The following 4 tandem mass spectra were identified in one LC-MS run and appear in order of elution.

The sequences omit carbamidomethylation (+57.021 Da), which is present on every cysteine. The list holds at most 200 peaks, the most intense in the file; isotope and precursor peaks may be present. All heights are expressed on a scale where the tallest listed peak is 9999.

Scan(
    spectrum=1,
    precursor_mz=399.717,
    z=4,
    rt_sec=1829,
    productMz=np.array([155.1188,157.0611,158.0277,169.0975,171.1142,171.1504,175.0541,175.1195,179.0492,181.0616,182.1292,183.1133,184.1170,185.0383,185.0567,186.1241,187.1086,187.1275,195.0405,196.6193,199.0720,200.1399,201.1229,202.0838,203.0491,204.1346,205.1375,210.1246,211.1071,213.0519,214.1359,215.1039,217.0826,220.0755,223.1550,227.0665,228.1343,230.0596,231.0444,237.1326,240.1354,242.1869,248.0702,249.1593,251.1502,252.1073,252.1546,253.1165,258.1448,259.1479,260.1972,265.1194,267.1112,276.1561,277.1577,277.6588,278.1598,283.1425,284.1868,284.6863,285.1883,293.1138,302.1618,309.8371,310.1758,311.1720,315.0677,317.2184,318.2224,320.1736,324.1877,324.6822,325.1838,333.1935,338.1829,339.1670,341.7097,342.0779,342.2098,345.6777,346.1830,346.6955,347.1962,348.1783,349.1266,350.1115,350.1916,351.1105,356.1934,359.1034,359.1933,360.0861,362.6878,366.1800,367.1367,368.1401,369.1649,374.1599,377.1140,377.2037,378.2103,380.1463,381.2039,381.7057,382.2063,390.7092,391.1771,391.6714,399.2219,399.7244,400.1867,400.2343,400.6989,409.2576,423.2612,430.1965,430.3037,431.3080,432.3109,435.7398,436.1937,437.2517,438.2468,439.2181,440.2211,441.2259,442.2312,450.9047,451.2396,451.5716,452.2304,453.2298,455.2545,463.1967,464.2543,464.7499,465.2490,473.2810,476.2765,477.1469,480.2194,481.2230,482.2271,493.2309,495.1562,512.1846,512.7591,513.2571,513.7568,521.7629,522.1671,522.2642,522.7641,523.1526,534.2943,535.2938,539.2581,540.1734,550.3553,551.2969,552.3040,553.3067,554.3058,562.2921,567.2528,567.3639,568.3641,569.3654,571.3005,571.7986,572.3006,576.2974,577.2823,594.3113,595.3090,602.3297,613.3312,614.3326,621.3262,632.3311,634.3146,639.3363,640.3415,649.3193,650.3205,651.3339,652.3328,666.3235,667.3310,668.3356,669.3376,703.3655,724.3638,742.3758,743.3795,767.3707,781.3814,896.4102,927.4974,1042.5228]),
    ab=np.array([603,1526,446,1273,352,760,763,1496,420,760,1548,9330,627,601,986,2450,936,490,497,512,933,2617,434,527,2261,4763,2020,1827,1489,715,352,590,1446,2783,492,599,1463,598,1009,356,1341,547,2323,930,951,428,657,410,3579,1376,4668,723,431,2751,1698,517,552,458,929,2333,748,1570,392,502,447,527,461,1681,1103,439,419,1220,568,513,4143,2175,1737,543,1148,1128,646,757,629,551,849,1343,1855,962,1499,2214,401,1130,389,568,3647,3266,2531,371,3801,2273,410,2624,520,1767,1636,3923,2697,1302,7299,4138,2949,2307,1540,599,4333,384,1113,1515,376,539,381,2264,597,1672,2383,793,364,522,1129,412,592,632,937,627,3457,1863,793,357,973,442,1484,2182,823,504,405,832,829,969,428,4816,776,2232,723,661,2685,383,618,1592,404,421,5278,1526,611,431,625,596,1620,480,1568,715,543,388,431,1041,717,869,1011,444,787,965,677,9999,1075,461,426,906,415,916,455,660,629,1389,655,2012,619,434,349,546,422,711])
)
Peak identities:
276.1561: y2
377.2037: y3
476.2765: y4
613.3312: y5
742.3758: y6
435.7398: y7^2+
927.4974: y8
464.2543: y8^2+
309.8371: y8^3+
1042.5228: y9
521.7629: y9^2+
348.1783: y9^3+
571.3005: y10^2+
381.2039: y10^3+
228.1343: b2
356.1934: b3
258.1448: y2-18
359.1933: y3-18
724.3638: y6-18
362.6878: y6-18^2+
512.7591: y9-18^2+
513.2571: y9-17^2+
562.2921: y10-18^2+
210.1246: b2-18
211.1071: b2-17
338.1829: b3-18
339.1670: b3-17
437.2517: b4-18
200.1399: a2
366.1800: EHV internal
430.1965: DGKE internal
442.2312: QVVD internal
259.1479: y2-18 isotope
378.2103: y3 isotope
513.7568: y9-17^2+ isotope
522.2642: y9^2+ isotope
522.7641: y9^2+ 2nd isotope
571.7986: y10^2+ isotope
572.3006: y10^2+ 2nd isotope
614.3326: y5 isotope
743.3795: y6 isotope
Rank 1: QVQVVDGKEHVTEK - 99%
Explained intensity: 21%; Measured neutral mass: 1594.839 Da

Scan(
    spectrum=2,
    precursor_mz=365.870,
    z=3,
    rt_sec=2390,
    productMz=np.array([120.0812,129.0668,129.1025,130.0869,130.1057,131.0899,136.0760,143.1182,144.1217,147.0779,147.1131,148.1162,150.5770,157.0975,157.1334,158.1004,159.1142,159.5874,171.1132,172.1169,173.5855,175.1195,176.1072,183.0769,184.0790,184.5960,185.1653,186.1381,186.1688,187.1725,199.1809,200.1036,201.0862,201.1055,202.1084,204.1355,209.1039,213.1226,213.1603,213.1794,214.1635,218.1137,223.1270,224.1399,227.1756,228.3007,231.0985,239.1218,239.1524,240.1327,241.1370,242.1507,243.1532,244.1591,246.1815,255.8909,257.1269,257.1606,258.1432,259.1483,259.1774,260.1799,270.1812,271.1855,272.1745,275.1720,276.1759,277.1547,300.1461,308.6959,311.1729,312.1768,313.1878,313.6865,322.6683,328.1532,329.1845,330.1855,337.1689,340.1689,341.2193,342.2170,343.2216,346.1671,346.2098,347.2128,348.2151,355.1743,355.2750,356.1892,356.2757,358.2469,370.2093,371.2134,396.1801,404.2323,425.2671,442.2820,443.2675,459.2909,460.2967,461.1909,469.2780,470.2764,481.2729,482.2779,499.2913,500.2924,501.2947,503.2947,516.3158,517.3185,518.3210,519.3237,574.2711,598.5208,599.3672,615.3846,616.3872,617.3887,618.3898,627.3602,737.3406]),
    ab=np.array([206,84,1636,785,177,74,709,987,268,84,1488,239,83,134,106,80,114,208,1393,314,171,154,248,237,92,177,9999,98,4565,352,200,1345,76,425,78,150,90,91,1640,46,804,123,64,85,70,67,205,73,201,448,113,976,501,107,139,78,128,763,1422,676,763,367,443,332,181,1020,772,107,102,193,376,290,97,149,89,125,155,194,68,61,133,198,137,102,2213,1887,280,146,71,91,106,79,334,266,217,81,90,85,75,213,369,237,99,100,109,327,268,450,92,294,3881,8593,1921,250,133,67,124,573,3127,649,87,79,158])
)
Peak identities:
147.1131: y1
246.1815: y2
209.1039: b2
346.1671: b3
173.5855: b3^2+
461.1909: b4
231.0985: b4^2+
574.2711: b5
737.3406: b6
129.1025: y1-18
130.0869: y1-17
328.1532: b3-18
136.0760: imm(Y)
130.1057: y1-18 isotope
131.0899: y1-17 isotope
148.1162: y1 isotope
Rank 1: HAHDLYLVK - 90%
Explained intensity: 9%; Measured neutral mass: 1094.588 Da

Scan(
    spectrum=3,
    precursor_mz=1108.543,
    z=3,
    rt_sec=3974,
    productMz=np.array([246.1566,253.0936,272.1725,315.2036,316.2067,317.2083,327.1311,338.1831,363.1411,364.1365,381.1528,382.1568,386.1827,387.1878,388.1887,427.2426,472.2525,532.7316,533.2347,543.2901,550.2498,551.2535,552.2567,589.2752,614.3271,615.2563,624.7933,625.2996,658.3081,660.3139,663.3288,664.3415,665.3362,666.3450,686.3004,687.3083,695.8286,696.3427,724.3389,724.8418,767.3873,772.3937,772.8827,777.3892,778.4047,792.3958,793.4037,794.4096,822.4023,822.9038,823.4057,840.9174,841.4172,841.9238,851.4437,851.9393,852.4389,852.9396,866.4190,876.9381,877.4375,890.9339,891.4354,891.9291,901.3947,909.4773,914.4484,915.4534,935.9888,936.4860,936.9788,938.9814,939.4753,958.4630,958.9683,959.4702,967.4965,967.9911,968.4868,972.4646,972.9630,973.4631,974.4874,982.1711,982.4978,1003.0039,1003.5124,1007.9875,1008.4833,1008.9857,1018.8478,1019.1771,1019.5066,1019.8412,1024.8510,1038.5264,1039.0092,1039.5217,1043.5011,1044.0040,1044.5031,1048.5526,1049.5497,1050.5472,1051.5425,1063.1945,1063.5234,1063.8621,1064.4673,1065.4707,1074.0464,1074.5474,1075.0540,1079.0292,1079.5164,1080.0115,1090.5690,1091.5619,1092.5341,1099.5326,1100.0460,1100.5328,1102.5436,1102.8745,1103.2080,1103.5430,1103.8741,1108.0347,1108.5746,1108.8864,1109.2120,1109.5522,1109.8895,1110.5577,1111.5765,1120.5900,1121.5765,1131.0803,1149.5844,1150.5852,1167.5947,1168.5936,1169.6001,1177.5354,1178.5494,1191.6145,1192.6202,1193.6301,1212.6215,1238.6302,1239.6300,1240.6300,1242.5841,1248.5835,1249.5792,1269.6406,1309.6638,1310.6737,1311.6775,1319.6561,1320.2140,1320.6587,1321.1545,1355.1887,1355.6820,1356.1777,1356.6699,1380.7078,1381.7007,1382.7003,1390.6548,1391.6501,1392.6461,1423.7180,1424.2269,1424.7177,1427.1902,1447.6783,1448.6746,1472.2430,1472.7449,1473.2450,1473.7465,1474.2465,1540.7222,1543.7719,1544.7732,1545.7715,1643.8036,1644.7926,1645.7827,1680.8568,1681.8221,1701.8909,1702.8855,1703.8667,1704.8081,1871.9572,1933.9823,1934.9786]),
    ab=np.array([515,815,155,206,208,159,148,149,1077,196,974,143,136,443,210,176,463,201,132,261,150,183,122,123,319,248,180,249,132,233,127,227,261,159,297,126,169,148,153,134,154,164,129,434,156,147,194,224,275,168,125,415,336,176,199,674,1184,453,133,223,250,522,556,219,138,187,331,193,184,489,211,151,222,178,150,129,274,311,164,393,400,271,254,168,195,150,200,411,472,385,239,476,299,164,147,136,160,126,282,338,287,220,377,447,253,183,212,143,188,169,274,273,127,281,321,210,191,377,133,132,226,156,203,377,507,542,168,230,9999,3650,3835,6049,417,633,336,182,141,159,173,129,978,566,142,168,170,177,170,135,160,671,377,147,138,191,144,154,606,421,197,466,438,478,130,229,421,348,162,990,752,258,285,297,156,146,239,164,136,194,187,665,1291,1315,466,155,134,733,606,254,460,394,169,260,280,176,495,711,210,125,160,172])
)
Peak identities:
246.1566: y2
472.2525: y4
543.2901: y5
614.3271: y6
777.3892: y7
914.4484: y8
1167.5947: y11
1238.6302: y12
1309.6638: y13
1380.7078: y14
1543.7719: y15
772.3937: y15^2+
840.9174: y16^2+
938.9814: y18^2+
1933.9823: y19
967.4965: y19^2+
1003.0039: y20^2+
1038.5264: y21^2+
1074.0464: y22^2+
1319.6561: y26^2+
1355.1887: y27^2+
1423.7180: y28^2+
1472.2430: y29^2+
253.0936: b2
381.1528: b3
615.2563: b5
686.3004: b6
901.3947: b8
1064.4673: b9
532.7316: b9^2+
1177.5354: b10
589.2752: b10^2+
1248.5835: b11
624.7933: b11^2+
660.3139: b12^2+
1390.6548: b13
695.8286: b13^2+
1447.6783: b14
724.3389: b14^2+
1643.8036: b16
822.4023: b16^2+
890.9339: b17^2+
972.4646: b18^2+
1007.9875: b19^2+
1043.5011: b20^2+
1079.0292: b21^2+
1149.5844: y11-18
1121.5765: y23-18^2+
363.1411: b3-18
658.3081: a6
1102.5436: parent-18^3+
382.1568: b3 isotope
533.2347: b9^2+ isotope
625.2996: b11^2+ isotope
687.3083: b6 isotope
724.8418: b14^2+ isotope
822.9038: b16^2+ isotope
823.4057: b16^2+ 2nd isotope
841.4172: y16^2+ isotope
841.9238: y16^2+ 2nd isotope
891.4354: b17^2+ isotope
891.9291: b17^2+ 2nd isotope
915.4534: y8 isotope
939.4753: y18^2+ isotope
967.9911: y19^2+ isotope
968.4868: y19^2+ 2nd isotope
972.9630: b18^2+ isotope
973.4631: b18^2+ 2nd isotope
1003.5124: y20^2+ isotope
1008.4833: b19^2+ isotope
1008.9857: b19^2+ 2nd isotope
1044.0040: b20^2+ isotope
1044.5031: b20^2+ 2nd isotope
1065.4707: b9 isotope
1074.5474: y22^2+ isotope
1075.0540: y22^2+ 2nd isotope
1102.8745: parent-18^3+ isotope
1103.2080: parent-18^3+ 2nd isotope
1103.5430: parent-18^3+ 3rd isotope
1150.5852: y11-18 isotope
1168.5936: y11 isotope
1169.6001: y11 2nd isotope
1239.6300: y12 isotope
1240.6300: y12 2nd isotope
1249.5792: b11 isotope
1310.6737: y13 isotope
1311.6775: y13 2nd isotope
1355.6820: y27^2+ isotope
1356.1777: y27^2+ 2nd isotope
1356.6699: y27^2+ 3rd isotope
1381.7007: y14 isotope
1382.7003: y14 2nd isotope
1391.6501: b13 isotope
1392.6461: b13 2nd isotope
1424.2269: y28^2+ isotope
1424.7177: y28^2+ 2nd isotope
1448.6746: b14 isotope
1472.7449: y29^2+ isotope
1473.2450: y29^2+ 2nd isotope
1473.7465: y29^2+ 3rd isotope
1544.7732: y15 isotope
1545.7715: y15 2nd isotope
1934.9786: y19 isotope
Rank 1: HDQPHATNYIAAAGPVHYAAAGPVHYAAPEAR - 99%
Explained intensity: 43%; Measured neutral mass: 3322.607 Da

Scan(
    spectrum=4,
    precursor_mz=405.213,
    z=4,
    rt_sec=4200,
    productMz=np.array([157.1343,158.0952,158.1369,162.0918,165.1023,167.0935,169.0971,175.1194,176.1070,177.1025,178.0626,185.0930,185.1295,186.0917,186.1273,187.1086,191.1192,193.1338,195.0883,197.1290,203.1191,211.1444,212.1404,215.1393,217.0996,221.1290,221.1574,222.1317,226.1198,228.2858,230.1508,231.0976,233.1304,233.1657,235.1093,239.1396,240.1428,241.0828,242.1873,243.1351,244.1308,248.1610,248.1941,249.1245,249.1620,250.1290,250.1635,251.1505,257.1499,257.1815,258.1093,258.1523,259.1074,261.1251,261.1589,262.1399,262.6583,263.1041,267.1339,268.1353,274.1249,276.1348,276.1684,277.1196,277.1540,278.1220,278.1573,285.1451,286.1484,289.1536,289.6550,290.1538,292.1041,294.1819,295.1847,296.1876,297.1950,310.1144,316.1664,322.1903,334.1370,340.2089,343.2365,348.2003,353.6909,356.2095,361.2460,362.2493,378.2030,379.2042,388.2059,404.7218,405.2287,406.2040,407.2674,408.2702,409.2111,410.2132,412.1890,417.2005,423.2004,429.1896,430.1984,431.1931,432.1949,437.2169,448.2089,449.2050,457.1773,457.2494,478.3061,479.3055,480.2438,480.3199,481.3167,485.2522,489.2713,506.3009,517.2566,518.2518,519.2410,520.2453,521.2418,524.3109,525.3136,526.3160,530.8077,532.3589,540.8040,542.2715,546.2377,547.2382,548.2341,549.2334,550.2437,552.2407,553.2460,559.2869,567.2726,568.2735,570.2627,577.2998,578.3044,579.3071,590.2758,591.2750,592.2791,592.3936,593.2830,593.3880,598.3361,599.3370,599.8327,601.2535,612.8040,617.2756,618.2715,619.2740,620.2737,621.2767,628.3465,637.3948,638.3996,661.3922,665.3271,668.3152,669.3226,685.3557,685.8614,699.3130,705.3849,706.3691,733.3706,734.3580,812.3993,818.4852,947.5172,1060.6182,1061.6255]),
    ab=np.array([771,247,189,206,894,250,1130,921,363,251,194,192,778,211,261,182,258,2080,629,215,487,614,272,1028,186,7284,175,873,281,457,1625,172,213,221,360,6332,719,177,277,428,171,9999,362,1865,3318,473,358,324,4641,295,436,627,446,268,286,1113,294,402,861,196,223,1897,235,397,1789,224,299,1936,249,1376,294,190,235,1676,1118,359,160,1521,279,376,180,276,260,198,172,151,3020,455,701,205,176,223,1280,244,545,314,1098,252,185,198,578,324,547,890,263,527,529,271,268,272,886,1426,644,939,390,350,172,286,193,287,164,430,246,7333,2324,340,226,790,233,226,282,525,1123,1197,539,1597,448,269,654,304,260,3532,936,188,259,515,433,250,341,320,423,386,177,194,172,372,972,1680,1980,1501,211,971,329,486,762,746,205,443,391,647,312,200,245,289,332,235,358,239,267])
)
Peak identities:
262.1399: y2
409.2111: y3
480.2438: y4
577.2998: y5
289.1536: y5^2+
705.3849: y6
818.4852: y7
947.5172: y8
1060.6182: y9
530.8077: y9^2+
685.3557: y12^2+
457.2494: y12^3+
249.1245: b2
244.1308: y2-18
559.2869: y5-18
221.1290: a2
222.1317: a2 isotope
250.1290: b2 isotope
289.6550: y5^2+ isotope
290.1538: y5^2+ 2nd isotope
410.2132: y3 isotope
578.3044: y5 isotope
579.3071: y5 2nd isotope
685.8614: y12^2+ isotope
1061.6255: y9 isotope
Rank 1: TFDGHLELKPAFDK - 99%
Explained intensity: 17%; Measured neutral mass: 1616.823 Da

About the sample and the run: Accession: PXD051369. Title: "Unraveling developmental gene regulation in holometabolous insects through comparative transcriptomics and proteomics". Organism of origin: Bombyx mori. Sample details: material: whole animal; time: pupa, day 3 post-pupation; stage: pupa. Protease: trypsin. Acquired on Orbitrap Exploris 480 with HCD.